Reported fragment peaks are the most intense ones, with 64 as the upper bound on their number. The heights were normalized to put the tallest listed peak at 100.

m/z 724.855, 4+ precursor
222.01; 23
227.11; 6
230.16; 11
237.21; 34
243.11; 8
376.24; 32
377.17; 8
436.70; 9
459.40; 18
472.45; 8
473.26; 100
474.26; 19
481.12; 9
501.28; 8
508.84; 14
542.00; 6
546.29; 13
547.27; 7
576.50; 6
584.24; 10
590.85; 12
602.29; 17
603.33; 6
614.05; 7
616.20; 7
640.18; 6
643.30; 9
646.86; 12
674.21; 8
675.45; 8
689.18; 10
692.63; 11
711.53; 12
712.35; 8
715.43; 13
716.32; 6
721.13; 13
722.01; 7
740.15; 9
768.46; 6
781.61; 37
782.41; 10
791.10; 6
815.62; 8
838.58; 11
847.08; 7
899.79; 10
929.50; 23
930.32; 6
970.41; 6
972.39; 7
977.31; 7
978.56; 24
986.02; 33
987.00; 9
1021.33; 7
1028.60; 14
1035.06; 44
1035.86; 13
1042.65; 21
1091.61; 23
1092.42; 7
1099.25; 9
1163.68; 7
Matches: {"[TMT6plex]-AGNSDS[Phospho]EEDDANGRVELILEPK[TMT6plex]": "70%", "[TMT6plex]-AGNS[Phospho]DSEEDDANGRVELILEPK[TMT6plex]": "30%"}
Explained peaks (first sequence):
237.21	y2++
376.24	y1
377.17	y1 M+1
473.26	y2
474.26	y2 M+1
584.24	y3-H2O
602.29	y3
603.33	y3 M+1
643.30	y15+++
674.21	b5
715.43	y4
716.32	y4 M+1
740.15	y11-H2O++
815.62	b14-H3PO4++
847.08	y20+++
899.79	y14++
929.50	b16-H3PO4++
970.41	b7
978.56	b16++
986.02	b17-H3PO4++
1028.60	y16++
1035.06	b17++
1042.65	b18-H3PO4++
1091.61	b18++
1099.25	b8 or b19-H3PO4++
1163.68	b20-H3PO4++

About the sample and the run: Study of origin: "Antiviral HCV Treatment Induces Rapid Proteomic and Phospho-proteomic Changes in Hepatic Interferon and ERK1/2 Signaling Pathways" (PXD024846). Source organism: Homo sapiens. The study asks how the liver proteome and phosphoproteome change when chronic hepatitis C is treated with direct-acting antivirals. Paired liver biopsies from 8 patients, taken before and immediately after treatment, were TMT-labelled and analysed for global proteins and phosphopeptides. Lysates reduced, alkylated, methanol/chloroform precipitated, LysC/trypsin digested, TMT10plex labelled, pooled; Fe-NTA phosphopeptide enrichment; nanoLC C18 Orbitrap, SPS-MS3 (HCD) and a second HCD-MS2 ion-trap analysis. Recorded for this sample: material: liver biopsy; clinical group: chronic hepatitis C virus infection; treatment: before and after direct-acting antiviral therapy mixed in TMT plex. Spectra were acquired on Orbitrap Fusion. Fragments were measured at unit resolution, so match them within 0.5 m/z.